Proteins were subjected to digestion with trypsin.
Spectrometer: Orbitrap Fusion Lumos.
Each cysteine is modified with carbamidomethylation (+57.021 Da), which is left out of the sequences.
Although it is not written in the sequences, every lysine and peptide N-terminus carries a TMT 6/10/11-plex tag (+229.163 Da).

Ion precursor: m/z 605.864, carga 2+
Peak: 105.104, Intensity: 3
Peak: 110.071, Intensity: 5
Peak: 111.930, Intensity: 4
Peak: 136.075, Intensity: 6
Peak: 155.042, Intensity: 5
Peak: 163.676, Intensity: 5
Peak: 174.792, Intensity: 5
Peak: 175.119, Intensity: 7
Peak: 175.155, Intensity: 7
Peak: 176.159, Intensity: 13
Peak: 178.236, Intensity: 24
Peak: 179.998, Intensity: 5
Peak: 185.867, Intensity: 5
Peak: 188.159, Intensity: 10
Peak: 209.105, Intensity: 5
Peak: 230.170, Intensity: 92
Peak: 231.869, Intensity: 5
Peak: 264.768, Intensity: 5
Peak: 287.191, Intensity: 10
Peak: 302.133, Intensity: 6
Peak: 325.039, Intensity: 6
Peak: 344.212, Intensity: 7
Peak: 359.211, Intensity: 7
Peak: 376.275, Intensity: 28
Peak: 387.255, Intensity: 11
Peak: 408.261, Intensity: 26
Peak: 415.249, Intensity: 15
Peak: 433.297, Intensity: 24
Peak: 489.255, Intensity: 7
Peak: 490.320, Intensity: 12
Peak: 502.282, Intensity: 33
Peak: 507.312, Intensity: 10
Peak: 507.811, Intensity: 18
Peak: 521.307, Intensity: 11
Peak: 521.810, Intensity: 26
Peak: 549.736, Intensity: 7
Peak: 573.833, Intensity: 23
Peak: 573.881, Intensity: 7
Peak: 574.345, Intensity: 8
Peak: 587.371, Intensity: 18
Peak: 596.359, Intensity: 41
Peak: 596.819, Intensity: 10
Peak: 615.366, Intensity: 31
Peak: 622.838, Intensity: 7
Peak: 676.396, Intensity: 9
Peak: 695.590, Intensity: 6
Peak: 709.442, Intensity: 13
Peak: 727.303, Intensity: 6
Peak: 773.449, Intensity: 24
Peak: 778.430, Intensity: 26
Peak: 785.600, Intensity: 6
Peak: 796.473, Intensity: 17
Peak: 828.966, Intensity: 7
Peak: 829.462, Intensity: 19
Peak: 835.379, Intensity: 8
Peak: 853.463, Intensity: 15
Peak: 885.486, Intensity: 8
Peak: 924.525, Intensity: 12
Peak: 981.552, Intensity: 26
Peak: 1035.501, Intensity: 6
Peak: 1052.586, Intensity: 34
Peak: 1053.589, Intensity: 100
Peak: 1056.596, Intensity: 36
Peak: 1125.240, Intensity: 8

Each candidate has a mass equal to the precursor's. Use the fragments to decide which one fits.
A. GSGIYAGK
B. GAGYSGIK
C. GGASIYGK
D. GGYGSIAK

C: GGASIYGK. Matched b and y ions: 5 for A, 5 for B, 12 for C and 4 for D.

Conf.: confident
Peak identities:
mz,ion
136.075,imm(Y)
230.170,tag ion
287.191,b1
344.212,b2
376.275,y1
387.255,a3
415.249,b3
433.297,y2
502.282,b4
587.371,a5
596.359,y3
615.366,b5
709.442,y4
778.430,b6
796.473,y5
924.525,y7